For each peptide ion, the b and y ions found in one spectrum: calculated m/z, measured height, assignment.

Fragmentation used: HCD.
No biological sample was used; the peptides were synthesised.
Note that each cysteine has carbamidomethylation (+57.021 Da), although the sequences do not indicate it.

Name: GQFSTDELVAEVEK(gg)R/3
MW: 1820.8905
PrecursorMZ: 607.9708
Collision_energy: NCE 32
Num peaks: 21
175.119 70 y1
186.087 430 b2
323.188 30 y4(2+)
333.156 50 b3
417.257 150 y2
420.188 10 b4
423.227 40 y6(2+)
546.299 230 y3
645.368 290 y4
701.862 20 y11(2+)
745.378 20 y12(2+)
765.305 30 b7
774.410 400 y5
818.912 40 y13(2+)
845.448 999 y6
878.389 50 b8
944.516 420 y7
1057.600 140 y8
1186.643 40 y9
1301.670 30 y10
1402.717 10 y11

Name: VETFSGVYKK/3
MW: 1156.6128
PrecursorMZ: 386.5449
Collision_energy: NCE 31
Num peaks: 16
147.113 450 y1
219.639 20 y3(2+)
229.118 260 b2
275.208 230 y2
297.684 30 y5(2+)
330.166 30 b3
341.200 100 y6(2+)
414.734 130 y7(2+)
438.271 360 y3
465.258 110 y8(2+)
529.779 30 y9(2+)
537.340 70 y4
594.361 370 y5
681.393 999 y6
828.461 300 y7
929.509 20 y8

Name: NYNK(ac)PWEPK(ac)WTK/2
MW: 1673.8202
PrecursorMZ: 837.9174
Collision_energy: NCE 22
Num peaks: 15
147.113 10 y1
248.160 60 y2
278.114 110 b2
392.156 30 b3
434.240 20 y3
562.262 549 b4
642.343 80 y9(2+)
699.364 190 y10(2+)
701.398 220 y5
780.896 20 y11(2+)
830.441 30 y6
974.437 70 b7
1113.573 999 y8
1283.678 120 y9
1397.721 60 y10

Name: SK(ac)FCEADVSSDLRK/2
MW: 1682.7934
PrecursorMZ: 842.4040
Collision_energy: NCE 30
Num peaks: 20
147.113 30 y1
258.145 999 b2
303.214 30 y2
405.213 370 b3
416.298 410 y3
565.244 70 b4
618.357 100 y5
640.301 90 y11(2+)
694.286 40 b5
705.389 410 y6
713.835 260 y12(2+)
798.888 40 y13(2+)
804.457 290 y7
880.351 90 b7
919.484 260 y8
979.419 30 b8
990.521 380 y9
1119.564 290 y10
1279.595 400 y11
1426.663 420 y12

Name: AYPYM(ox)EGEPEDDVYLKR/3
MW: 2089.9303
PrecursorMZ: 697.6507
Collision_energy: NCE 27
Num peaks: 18
175.119 80 y1
235.108 240 b2
290.184 80 y4(2+)
303.214 40 y2
339.719 120 y5(2+)
397.232 80 y6(2+)
416.298 80 y3
454.745 80 y7(2+)
567.793 559 y9(2+)
579.361 240 y4
660.825 120 y11(2+)
678.430 80 y5
793.457 120 y6
798.864 400 y13(2+)
880.396 200 y14(2+)
908.484 120 y7
928.922 999 y15(2+)
1134.579 280 y9

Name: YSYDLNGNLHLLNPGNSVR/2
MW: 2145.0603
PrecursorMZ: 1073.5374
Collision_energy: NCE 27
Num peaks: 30
175.119 170 y1
251.103 60 b2
361.219 60 y3
475.262 40 y4
529.193 90 b4
532.284 50 y5
629.337 999 y6
642.277 40 b5
695.881 50 y13(2+)
743.379 669 y7
752.903 110 y14(2+)
756.320 20 b6
809.445 380 y15(2+)
813.341 30 b7
856.464 519 y8
866.958 100 y16(2+)
948.490 140 y17(2+)
969.548 390 y9
992.006 60 y18(2+)
1040.468 90 b9
1106.607 549 y10
1177.527 220 b10
1219.691 130 y11
1290.611 220 b11
1333.734 50 y12
1390.755 170 y13
1403.695 250 b12
1504.798 100 y14
1517.738 380 b13
1732.909 30 y16

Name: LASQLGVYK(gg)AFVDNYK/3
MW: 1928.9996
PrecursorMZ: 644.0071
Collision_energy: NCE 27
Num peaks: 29
147.113 180 y1
185.128 609 b2
272.160 50 b3
310.176 130 y2
393.195 50 y6(2+)
400.219 120 b4
424.219 160 y3
513.303 220 b5
537.801 70 b9(2+)
539.246 410 y4
549.783 220 y8(2+)
570.325 60 b6
631.314 470 y9(2+)
638.314 629 y5
669.393 130 b7
680.848 120 y10(2+)
709.359 360 y11(2+)
765.901 380 y12(2+)
785.383 729 y6
829.930 70 y13(2+)
832.456 40 b8
856.420 999 y7
873.446 859 y14(2+)
908.965 410 y15(2+)
1098.558 290 y8
1261.621 340 y9
1360.690 60 y10
1417.711 190 y11
1530.795 70 y12

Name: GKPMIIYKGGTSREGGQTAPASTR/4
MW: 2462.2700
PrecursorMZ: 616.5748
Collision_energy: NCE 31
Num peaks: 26
175.119 22 y1
186.124 300 b2
266.148 111 y5(2+)
363.199 11 y3
434.236 22 y4
527.301 11 b5
531.289 255 y5
554.284 44 y17(3+)
602.326 22 y6
608.638 22 y18(3+)
617.337 33 b12(2+)
646.333 33 y19(3+)
659.329 22 y13(2+)
684.027 111 y20(3+)
703.373 22 y7
727.708 78 y21(3+)
738.363 55 y15(2+)
760.058 999 y22(3+)
766.874 400 y16(2+)
803.448 22 b7
830.922 144 y17(2+)
831.432 111 y8
912.453 166 y18(2+)
968.995 89 y19(2+)
1025.537 44 y20(2+)
1091.058 11 y21(2+)

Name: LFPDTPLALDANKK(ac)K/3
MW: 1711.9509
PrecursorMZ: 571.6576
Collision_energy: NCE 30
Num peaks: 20
147.113 30 y1
261.160 140 b2
315.700 50 y5(2+)
373.214 20 y6(2+)
429.756 20 y7(2+)
465.274 40 y8(2+)
521.816 30 y9(2+)
559.356 30 y4
570.343 370 y10(2+)
620.867 310 y11(2+)
630.393 80 y5
678.380 150 y12(2+)
726.906 999 y13(2+)
745.420 160 y6
800.441 30 y14(2+)
858.504 130 y7
929.541 130 y8
1042.625 40 y9
1139.678 200 y10
1240.726 20 y11

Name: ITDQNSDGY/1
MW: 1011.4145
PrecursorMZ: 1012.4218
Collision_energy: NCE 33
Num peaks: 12
182.081 200 y1
215.139 999 b2
239.103 260 y2
354.130 280 y3
441.162 370 y4
458.225 539 b4
572.267 659 b5
659.299 260 b6
683.263 150 y6
774.326 180 b7
831.348 80 b8
899.338 70 y8

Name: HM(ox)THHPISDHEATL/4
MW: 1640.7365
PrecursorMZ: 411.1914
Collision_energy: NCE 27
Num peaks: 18
132.102 340 y1
233.150 30 y2
262.108 10 b4(2+)
285.102 50 b2
330.637 300 b5(2+)
386.149 20 b3
403.845 390 b10(3+)
435.706 30 b7(2+)
446.860 999 b11(3+)
470.539 729 b12(3+)
504.221 170 b13(3+)
523.208 250 b4
536.735 260 b9(2+)
605.265 280 b10(2+)
660.267 180 b5
669.786 60 b11(2+)
705.304 30 b12(2+)
1072.463 20 b9

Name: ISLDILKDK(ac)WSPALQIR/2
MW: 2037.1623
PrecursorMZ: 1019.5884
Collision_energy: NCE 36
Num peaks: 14
175.119 300 y1
201.123 539 b2
416.262 80 y3
429.234 999 b4
542.318 200 b5
692.391 100 y11(2+)
697.436 559 y6
784.468 739 y7
898.524 60 b8
970.547 629 y8
1140.652 839 y9
1255.679 949 y10
1383.774 769 y11
1496.858 420 y12

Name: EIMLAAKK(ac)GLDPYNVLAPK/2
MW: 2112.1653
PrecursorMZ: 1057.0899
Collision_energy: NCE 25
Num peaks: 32
243.134 40 b2
244.166 839 y2
315.203 260 y3
374.174 140 b3
428.287 150 y4
487.258 130 b4
558.296 210 b5
629.333 240 b6
742.927 60 y13(2+)
757.428 40 b7
778.446 110 y14(2+)
793.916 50 b14(2+)
813.964 130 y15(2+)
843.450 290 b15(2+)
870.506 130 y16(2+)
901.514 999 y8
927.533 430 b8
935.511 110 b17(2+)
936.027 230 y17(2+)
1016.541 240 y9
1097.639 170 b10
1129.625 110 y10
1186.647 549 y11
1212.666 649 b11
1356.752 370 y12
1484.847 60 y13
1555.884 140 y14
1626.921 40 y15
1685.893 50 b15
1798.977 60 b16
1870.014 180 b17
1871.046 170 y17